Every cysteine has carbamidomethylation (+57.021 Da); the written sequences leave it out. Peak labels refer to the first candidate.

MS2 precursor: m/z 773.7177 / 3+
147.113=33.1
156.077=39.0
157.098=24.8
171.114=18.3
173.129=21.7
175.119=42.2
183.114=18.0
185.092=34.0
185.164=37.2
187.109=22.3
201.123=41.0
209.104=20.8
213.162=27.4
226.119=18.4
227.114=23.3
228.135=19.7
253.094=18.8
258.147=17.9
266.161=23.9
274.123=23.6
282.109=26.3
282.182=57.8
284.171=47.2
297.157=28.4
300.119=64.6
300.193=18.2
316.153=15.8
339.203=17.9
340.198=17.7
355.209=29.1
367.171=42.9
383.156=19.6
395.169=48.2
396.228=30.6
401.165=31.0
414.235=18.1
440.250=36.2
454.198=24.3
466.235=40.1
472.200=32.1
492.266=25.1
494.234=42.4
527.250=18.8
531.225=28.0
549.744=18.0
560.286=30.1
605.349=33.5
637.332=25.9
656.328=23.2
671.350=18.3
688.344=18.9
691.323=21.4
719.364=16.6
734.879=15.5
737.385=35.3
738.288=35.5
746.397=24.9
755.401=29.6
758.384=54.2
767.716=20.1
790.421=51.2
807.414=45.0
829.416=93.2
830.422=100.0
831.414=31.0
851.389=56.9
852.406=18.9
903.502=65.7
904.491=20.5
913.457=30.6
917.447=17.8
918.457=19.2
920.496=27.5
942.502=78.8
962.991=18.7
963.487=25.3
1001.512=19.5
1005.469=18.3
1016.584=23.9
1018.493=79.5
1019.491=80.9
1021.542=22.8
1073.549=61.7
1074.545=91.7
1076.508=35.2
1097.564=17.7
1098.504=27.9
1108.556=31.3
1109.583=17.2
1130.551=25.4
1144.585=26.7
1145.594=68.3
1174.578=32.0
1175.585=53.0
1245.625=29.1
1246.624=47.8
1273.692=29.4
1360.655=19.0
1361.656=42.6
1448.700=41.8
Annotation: no assignments
Rank 1: no peptide assigned
Neutral mass: 2318.131 Da

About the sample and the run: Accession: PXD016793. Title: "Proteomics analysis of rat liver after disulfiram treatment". Sample species: Rattus norvegicus. Recorded for this sample: strain: Sprague-Dawley; material: liver; treatment: none (standard diet alone); dose: 0 mg/kg body weight; medium: standard diet; time: 12 weeks. The enzyme used for digestion was trypsin. Tandem mass spectra were obtained on Q Exactive by means of HCD fragmentation.